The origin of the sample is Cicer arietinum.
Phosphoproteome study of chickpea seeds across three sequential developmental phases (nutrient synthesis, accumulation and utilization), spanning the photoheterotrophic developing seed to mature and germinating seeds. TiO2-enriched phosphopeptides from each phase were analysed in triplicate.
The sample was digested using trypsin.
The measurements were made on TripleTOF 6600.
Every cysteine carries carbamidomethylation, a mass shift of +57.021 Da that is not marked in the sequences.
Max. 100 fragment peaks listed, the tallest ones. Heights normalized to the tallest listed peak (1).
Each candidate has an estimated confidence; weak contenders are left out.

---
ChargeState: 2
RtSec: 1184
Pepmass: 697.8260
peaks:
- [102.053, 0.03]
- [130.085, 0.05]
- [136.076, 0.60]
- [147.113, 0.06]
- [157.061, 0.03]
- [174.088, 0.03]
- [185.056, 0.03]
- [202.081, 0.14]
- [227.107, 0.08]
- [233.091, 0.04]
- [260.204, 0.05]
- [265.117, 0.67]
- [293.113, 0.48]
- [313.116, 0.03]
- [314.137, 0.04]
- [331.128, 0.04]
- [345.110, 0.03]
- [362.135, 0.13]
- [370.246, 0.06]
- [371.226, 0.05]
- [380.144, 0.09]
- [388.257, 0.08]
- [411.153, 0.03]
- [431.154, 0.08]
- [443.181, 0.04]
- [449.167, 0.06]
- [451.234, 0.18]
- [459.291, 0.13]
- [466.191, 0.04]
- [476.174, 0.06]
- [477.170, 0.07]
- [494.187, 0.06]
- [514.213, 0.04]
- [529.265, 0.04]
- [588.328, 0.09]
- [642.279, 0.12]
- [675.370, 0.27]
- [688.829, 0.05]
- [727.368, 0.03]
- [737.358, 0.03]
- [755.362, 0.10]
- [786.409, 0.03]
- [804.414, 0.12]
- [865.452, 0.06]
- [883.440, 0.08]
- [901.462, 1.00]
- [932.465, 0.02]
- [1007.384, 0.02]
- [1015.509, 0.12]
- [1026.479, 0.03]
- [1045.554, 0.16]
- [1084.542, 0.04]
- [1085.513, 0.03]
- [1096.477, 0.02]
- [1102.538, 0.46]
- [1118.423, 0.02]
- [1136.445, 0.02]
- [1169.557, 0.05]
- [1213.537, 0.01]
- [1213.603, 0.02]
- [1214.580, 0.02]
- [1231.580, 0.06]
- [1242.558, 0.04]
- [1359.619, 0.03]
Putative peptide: YESNPESEAQLK
Conf.: 0.99
Modifications: none; Molecular formula: C59H91N15O24; Calculated mass: 1393.6361 Da; Precursor mass error: +0.9 ppm; Share of listed intensity explained: 80%; Organism: Cicer arietinum; Precursor neutral mass: 1393.637 Da; Stretches of unproven order: Q10-L11
Identified fragments: {"102.053": "immonium E", "130.085": "y1-NH3", "136.076": "immonium Y", "147.113": "y1", "174.088": "internal SN-CO", "202.081": "internal SN", "265.117": "a2", "293.113": "b2", "314.137": "internal PES", "362.135": "b3-H2O", "370.246": "y3-H2O", "371.226": "y3-NH3", "380.144": "b3", "388.257": "y3", "451.234": "y8^2", "459.291": "y4", "466.191": "a4", "476.174": "b4-H2O", "477.170": "b4-NH3", "494.187": "b4", "514.213": "internal PESEA", "588.328": "y5", "675.370": "y6", "688.829": "parent-H2O^2", "786.409": "y7-H2O", "804.414": "y7", "883.440": "y8-H2O", "901.462": "y8", "1007.384": "b9", "1015.509": "y9", "1084.542": "y10-H2O", "1085.513": "y10-NH3", "1102.538": "y10", "1118.423": "b10-NH3", "1231.580": "y11"}